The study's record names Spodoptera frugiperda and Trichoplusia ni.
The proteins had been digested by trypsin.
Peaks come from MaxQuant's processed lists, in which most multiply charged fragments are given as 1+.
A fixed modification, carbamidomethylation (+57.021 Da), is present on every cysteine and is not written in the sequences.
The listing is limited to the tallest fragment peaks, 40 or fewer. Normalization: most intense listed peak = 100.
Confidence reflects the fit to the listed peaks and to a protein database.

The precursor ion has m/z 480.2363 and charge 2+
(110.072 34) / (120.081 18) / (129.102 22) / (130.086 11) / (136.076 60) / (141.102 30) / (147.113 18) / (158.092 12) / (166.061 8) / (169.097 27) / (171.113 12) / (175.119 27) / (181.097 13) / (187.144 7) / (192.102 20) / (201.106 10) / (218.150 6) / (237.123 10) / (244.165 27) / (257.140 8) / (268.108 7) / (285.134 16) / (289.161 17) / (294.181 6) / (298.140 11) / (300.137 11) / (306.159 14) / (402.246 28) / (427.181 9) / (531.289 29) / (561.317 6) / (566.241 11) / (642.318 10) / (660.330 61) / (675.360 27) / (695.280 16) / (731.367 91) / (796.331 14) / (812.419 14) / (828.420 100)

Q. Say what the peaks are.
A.
PA-CO internal	141.102
y(1)-NH3	158.092
PA internal	169.097
LG internal	171.113
y(1)	175.119
a(2)	201.106
y(5)-H2O++	257.140
y(3)	289.161
PAE internal	298.140
b(3)	300.137
y(4)	402.246
PAEE internal	427.181
y(5)	531.289
y(6)-H2O	642.318
y(6)	660.330
y(7)	731.367
y(8)	828.420

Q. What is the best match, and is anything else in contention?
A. MPAEELGGR
Estimated confidence: 99%

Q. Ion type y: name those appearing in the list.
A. y1, y3, y4, y5, y6, y7 and y8.

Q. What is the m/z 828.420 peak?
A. The signal at m/z 828.420 is annotated y(8): the last 8 residues (PAEELGGR), charge 1+.

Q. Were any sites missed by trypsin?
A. Zero.